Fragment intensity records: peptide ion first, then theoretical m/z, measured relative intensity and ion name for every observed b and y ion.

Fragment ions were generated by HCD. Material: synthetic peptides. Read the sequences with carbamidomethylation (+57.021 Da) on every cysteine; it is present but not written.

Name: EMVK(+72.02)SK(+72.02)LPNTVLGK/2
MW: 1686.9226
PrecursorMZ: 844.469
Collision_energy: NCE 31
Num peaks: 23
147.113 25 y1
204.134 35 y2
261.090 45 b2
317.218 31 y3
360.159 9 b3
416.287 15 y4
421.261 1 y8 2+
517.334 14 y5
560.275 9 b4
631.377 3 y6
636.829 1 b10 2+
647.307 20 b5
664.893 13 y11 2+
714.427 2 y12 2+
728.430 100 y7
771.416 4 b13 2+
841.514 24 y8
960.507 4 b7
1041.630 13 y9
1128.662 47 y10
1171.603 1 b9
1328.778 10 y11
1427.847 5 y12

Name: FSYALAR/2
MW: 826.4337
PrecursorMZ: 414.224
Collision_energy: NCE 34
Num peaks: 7
175.119 75 y1
235.108 31 b2
246.156 14 y2
359.240 28 y3
430.277 78 y4
593.341 100 y5
680.373 99 y6

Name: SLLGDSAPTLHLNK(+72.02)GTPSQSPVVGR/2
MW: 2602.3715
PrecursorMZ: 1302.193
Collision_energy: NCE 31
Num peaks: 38
175.119 19 y1
201.123 15 b2
232.140 46 y2
314.207 2 b3
331.209 28 y3
371.229 9 b4
430.277 9 y4
527.330 44 y5
614.362 54 y6
644.325 39 b7
660.351 1 b13 2+
741.378 1 b8
742.421 5 y7
760.409 1 b14 2+
824.942 8 y15 2+
829.453 6 y8
842.425 11 b9
926.505 100 y9
955.509 6 b10
980.534 43 y18 2+
1016.053 31 y19 2+
1027.553 11 y10
1059.569 15 y20 2+
1084.575 62 y11
1092.568 21 b11
1202.135 7 y23 2+
1205.652 19 b12
1284.691 58 y12
1319.695 8 b13
1398.734 41 y13
1511.818 21 y14
1519.812 17 b14
1648.877 21 y15
1677.881 7 b16
1761.961 7 y16
1861.965 3 b18
1960.061 5 y18
1990.024 4 b19

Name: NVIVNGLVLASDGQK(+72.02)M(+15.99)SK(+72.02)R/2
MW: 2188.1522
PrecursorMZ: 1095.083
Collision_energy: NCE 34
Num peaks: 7
175.119 81 y1
214.119 100 b2
327.203 99 b3
1109.526 27 y8
1196.558 46 y9
1267.595 74 y10
1380.679 39 y11

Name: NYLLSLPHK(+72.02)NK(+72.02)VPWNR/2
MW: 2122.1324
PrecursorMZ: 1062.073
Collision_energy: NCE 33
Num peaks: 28
175.119 7 y1
278.114 41 b2
289.162 3 y2
391.198 57 b3
475.241 2 y3
504.282 7 b4
572.294 65 y4
591.314 7 b5
661.852 10 y9 2+
671.362 9 y5
710.378 23 y10 2+
766.920 2 y11 2+
810.436 3 y12 2+
866.978 1 y13 2+
871.478 5 y6
923.520 1 y14 2+
985.521 16 y7
1138.625 2 b9
1185.637 16 y8
1252.668 1 b10
1322.696 8 y9
1419.749 100 y10
1452.785 4 b11
1532.833 9 y11
1551.853 5 b12
1619.865 19 y12
1732.949 8 y13
1846.033 2 y14

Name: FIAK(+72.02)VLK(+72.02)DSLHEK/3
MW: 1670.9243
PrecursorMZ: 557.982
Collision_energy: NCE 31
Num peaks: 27
147.113 23 y1
207.111 8 y3 2+
261.160 71 b2
266.660 2 b4 2+
276.155 23 y2
307.169 11 y5 2+
332.197 8 b3
364.682 3 y6 2+
413.214 55 y3
464.740 11 y7 2+
472.794 3 b7 2+
521.282 24 y8 2+
526.298 20 y4
532.313 12 b4
570.817 16 y9 2+
613.330 38 y5
631.381 20 b5
670.875 19 y10 2+
698.895 1 b11 2+
706.393 66 y11 2+
728.357 88 y6
744.465 11 b6
762.935 8 y12 2+
928.473 88 y7
1041.557 100 y8
1140.626 63 y9
1340.742 1 y10

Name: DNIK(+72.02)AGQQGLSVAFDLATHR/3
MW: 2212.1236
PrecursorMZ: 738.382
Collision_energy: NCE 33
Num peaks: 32
175.119 28 y1
207.116 2 y3 2+
230.077 100 b2
299.177 6 y5 2+
312.178 10 y2
343.161 24 b3
413.226 19 y3
430.225 3 y7 2+
465.743 6 y8 2+
484.263 19 y4
492.741 3 b9 2+
515.277 3 y9 2+
543.277 11 b4
558.793 3 y10 2+
597.347 34 y5
614.314 6 b5
642.333 6 b12 2+
643.846 5 y12 2+
671.336 3 b6
707.875 5 y13 2+
712.374 22 y6
800.416 16 y15 2+
835.934 19 y16 2+
859.442 50 y7
930.479 93 y8
935.992 16 y17 2+
1029.548 36 y9
1116.580 82 y10
1229.664 12 y11
1286.685 48 y12
1414.744 11 y13
1599.824 4 y15

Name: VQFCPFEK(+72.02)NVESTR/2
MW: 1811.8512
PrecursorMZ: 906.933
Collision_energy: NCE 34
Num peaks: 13
175.119 10 y1
228.134 50 b2
276.167 3 y2
363.199 9 y3
375.203 14 b3
492.241 9 y4
591.310 5 y5
639.820 11 y10 2+
705.353 9 y6
905.469 18 y7
1034.511 13 y8
1181.580 11 y9
1278.632 100 y10